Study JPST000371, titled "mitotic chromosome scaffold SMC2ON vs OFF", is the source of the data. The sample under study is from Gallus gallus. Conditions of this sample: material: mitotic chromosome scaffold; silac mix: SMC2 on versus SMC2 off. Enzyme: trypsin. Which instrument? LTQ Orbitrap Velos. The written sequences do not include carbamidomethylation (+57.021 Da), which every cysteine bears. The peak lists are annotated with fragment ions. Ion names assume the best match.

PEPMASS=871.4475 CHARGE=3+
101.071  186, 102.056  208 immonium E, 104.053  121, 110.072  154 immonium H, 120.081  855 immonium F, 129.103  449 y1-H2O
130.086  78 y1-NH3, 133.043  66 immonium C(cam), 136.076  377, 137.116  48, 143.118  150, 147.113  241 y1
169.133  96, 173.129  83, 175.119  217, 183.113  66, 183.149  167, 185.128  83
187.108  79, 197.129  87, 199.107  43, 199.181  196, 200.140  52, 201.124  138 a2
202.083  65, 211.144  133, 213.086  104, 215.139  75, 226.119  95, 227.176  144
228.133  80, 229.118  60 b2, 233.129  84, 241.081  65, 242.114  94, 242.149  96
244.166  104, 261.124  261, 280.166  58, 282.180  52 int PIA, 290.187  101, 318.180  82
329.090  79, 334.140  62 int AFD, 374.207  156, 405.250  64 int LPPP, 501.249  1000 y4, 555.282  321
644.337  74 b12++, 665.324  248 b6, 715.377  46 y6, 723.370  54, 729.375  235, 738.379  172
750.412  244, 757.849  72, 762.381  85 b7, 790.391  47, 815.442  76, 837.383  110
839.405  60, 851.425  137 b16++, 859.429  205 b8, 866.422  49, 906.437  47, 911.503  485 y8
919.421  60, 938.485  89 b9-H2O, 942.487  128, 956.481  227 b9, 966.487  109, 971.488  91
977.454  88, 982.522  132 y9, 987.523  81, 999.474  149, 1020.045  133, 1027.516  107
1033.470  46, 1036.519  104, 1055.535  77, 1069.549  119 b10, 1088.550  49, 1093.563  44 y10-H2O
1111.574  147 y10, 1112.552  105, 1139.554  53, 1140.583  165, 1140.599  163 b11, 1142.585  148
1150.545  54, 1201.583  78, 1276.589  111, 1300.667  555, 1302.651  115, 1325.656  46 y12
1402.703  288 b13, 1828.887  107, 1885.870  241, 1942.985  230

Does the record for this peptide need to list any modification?
No, none to report.

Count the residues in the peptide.
24 residues long.

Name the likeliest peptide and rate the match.
  LDGHELPPPIAFDVEAPVTLPPCK, near certain, 99%

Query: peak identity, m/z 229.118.
At m/z 229.118 the ion is b2, which denotes the first 2 residues (LD), charge 1+.